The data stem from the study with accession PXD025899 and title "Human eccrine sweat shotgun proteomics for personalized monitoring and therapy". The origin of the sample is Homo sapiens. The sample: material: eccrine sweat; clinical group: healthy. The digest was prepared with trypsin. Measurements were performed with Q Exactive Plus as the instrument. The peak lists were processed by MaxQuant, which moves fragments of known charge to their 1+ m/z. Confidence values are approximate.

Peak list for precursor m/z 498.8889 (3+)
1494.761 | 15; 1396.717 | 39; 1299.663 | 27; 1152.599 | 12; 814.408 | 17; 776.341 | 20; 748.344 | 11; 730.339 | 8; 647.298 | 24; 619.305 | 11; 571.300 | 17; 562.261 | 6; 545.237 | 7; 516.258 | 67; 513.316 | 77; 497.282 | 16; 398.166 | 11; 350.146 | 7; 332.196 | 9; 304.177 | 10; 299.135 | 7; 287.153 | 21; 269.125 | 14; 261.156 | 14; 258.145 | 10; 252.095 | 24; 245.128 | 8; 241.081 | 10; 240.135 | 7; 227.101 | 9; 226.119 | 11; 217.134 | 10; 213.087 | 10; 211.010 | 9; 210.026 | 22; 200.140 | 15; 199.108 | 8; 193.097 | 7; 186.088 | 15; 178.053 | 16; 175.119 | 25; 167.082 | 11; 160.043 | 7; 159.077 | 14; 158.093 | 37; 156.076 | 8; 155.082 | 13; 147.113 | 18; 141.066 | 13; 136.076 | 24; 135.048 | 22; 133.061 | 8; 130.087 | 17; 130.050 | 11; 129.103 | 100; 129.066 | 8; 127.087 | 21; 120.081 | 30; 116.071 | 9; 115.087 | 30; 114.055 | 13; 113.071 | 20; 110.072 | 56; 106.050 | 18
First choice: FRPDMEEEEAKN [99%]
Calculated monoisotopic mass: 1493.6457 Da; Termini: one end was not made by the enzyme
Matched peaks: 133.061 = y1; 261.156 = y2; 332.196 = y3; 304.177 = b2; 516.258 = b4; 647.298 = b5; 776.341 = b6; 287.153 = b2-NH3; 619.305 = a5; 748.344 = a6; 120.081 = imm. F